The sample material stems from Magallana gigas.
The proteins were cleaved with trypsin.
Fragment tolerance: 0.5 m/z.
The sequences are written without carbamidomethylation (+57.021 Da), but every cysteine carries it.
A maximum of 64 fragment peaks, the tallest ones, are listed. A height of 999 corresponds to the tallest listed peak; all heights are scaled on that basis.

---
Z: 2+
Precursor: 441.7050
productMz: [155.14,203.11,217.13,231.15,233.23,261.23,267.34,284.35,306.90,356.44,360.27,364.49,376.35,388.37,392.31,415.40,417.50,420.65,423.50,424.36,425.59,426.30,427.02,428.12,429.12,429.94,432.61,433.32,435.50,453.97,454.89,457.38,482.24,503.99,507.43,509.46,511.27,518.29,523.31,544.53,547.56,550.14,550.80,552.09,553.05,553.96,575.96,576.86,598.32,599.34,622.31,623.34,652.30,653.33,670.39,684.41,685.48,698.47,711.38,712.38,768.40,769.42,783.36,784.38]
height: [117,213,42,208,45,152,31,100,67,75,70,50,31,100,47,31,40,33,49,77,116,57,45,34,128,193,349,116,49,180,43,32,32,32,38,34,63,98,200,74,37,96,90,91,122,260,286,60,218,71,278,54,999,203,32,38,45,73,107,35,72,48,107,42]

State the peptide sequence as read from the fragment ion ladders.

The precursor at m/z 441.7050, charge 2+, has a neutral mass of 881.395 Da.

y ladder as read from the C-terminus, with water plus a proton (19.018) as the base:
y2 261.23: +242.21 = a gap, perhaps E + L/I, or K/Q + N
y3 376.35: +115.12 = D
y4 523.31: +146.96 = F
y5 652.30: +128.99 = E
y6 783.36: +131.06 = M
The whole peptide (MH+) lies 99.04 above the last y ion, matching V

b series, N-terminal end first, starting from the mass of a proton (1.007):
b2 231.15: +230.14 = a gap, perhaps D + D, or E + T, or M + V
b3 360.27: +129.12 = E
b5 622.31: +262.04 = a gap, perhaps D + F, or D + M(+15.99), or M + M, or V + Y
End of the b ladder to MH+ - H2O: 242.08 = a gap, perhaps E + L/I, or K/Q + N

Together the steps give VMEFD(242.21 Da), with each open stretch written as its mass.

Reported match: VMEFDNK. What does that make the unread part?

NK weighs 242.138, for the gap of 242.21.
Its calculated mass is 881.395 Da, and the precursor gives 881.395.

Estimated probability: 98%
Labelled peaks:
203.11 → a2
231.15 → b2
261.23 → y2
360.27 → b3
376.35 → y3
432.61 → prec-H2O^2
523.31 → y4
622.31 → b5
623.34 → b5+i
652.30 → y5
653.33 → y5+i
783.36 → y6
784.38 → y6+i